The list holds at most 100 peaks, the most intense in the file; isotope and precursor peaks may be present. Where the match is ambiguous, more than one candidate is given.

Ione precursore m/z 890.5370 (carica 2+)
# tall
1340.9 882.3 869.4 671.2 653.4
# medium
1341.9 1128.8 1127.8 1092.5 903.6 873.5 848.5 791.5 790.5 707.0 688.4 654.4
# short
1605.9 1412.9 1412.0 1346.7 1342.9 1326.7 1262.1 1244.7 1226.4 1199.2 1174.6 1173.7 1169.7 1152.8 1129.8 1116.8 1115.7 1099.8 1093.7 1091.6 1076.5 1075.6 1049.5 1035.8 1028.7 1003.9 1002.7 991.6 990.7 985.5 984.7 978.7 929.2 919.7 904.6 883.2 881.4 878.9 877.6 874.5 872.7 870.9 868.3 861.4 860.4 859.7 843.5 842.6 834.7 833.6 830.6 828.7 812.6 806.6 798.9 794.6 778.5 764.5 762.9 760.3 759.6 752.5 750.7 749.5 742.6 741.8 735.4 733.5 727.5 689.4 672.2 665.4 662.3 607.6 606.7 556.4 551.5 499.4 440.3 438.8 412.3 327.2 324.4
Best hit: LALAAPGALVLHPGPINR (confident)
Formula: C82H138N24O20
Calculated monoisotopic mass: 1779.0519 Da
Precursor mass error: +4.2 ppm
Explained intensity: 42%
Observed mass: 1779.059 Da
Stretches of unproven order: L1-A2, L3-A4, P6-A8, P15-N17
Peak assignments:
ion	m/z
a5	412.3
b5	440.3
y4	499.4
y5	556.4
y6	653.4
y6+i	654.4
b8	665.4
y13^2	671.2
b9	778.5
y7	790.5
y7+i	791.5
y16^2	798.9
b10-H2O	859.7
b10	877.6
y8	903.6
y8+i	904.6
y9-H2O	984.7
b11	990.7
b11+i	991.6
y9	1002.7
y9+i	1003.9
a12	1099.8
y10	1115.7
y10+i	1116.8
b12	1127.8
b12+i	1128.8
y13	1340.9
y13+i	1341.9
y14	1412.0
y14+i	1412.9
b17	1605.9

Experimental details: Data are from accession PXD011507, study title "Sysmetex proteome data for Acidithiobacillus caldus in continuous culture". Organism(s): Acidithiobacillus caldus. The sample: strain: DSM 8584; genome: GCF_000175575.2; setting: axenic continuous culture, 38 °C; medium: Mackintosh basal salt medium with 5 mM potassium tetrathionate, pH 2.0. The proteins had been digested by trypsin. The mass spectrometer used was LTQ Orbitrap Elite, with CID as the fragmentation method. Fragment masses are of low resolution, good to about 0.5 m/z.